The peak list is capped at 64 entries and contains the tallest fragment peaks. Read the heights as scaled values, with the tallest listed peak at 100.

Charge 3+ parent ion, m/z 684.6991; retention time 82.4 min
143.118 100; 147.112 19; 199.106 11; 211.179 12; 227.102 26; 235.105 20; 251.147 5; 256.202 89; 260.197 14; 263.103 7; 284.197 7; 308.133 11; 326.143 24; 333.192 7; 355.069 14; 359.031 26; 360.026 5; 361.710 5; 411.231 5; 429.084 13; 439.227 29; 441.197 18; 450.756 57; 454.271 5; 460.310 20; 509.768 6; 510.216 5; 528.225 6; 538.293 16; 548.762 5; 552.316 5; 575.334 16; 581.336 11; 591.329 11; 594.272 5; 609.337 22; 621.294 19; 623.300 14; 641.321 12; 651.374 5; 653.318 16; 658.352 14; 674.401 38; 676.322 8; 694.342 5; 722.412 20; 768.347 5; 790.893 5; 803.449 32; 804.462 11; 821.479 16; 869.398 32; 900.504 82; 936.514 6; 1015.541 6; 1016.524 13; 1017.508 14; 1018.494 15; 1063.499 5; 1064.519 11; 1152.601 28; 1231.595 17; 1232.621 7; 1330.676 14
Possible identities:
1) [Carbamidomethyl]-LITSHLVDTDPEVDSIIK (prob. 0.70)
Neutral mass: 2051.075 Da
Assigned peaks:
ion	m/z
a1	143.118
y1	147.112
int PE-CO	199.106
int PE	227.102
int HL	251.147
a2	256.202
y2	260.197
b2	284.197
int TSH-H2O	308.133
int TSH	326.143
b6^2	361.710
int ITSH	439.227
int DPEV	441.197
y8^2	450.756
b4-H2O	454.271
y4	460.310
int PEVDS	528.225
y5	575.334
a5	581.336
b5-H2O	591.329
b5	609.337
y6	674.401
b6	722.412
y7	803.449
b7	821.479
y8	900.504
b8	936.514
y9	1015.541
b10	1152.601
y11	1231.595
y12	1330.676

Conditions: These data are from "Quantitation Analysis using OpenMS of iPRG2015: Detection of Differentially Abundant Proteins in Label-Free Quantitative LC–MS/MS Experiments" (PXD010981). The sample is from Saccharomyces cerevisiae. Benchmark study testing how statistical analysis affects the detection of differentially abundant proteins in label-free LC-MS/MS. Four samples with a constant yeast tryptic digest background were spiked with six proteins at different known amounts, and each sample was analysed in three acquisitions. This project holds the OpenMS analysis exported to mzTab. Experimental condition: strain: S288c (ATCC 204508); material: tryptic digest of whole cells with spiked-in protein digests; spike-in mixture: sample 1. The proteins had been digested by trypsin. Spectra were acquired by HCD fragmentation; the instrument was Q Exactive.